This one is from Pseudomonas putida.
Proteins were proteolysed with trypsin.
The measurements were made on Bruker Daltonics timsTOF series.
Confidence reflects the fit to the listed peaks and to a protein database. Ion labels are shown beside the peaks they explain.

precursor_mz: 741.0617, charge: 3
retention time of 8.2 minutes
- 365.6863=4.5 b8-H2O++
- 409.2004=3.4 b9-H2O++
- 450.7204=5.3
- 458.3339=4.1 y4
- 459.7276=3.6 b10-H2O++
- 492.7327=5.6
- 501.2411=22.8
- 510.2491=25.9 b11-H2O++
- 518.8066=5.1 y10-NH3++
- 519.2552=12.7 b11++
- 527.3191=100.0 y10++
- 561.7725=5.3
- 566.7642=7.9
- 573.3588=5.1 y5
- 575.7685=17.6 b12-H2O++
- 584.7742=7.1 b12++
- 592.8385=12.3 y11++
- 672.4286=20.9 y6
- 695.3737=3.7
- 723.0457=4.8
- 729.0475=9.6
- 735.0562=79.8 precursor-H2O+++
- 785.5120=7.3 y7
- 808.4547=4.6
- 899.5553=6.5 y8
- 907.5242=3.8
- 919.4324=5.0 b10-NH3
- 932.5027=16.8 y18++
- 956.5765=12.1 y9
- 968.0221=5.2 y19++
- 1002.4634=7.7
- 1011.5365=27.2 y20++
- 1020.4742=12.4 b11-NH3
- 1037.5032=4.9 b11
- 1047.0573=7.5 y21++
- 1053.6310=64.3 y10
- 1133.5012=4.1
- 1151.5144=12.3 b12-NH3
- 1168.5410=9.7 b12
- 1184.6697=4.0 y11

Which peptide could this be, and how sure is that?
QASAPGHVSTTMPGNIVDVLVK
P(correct): 85%
Alternatives: QATGPGHVSTTMPGNIVDVLVK (10%)
More than one peptide fits the precursor and some of the fragments.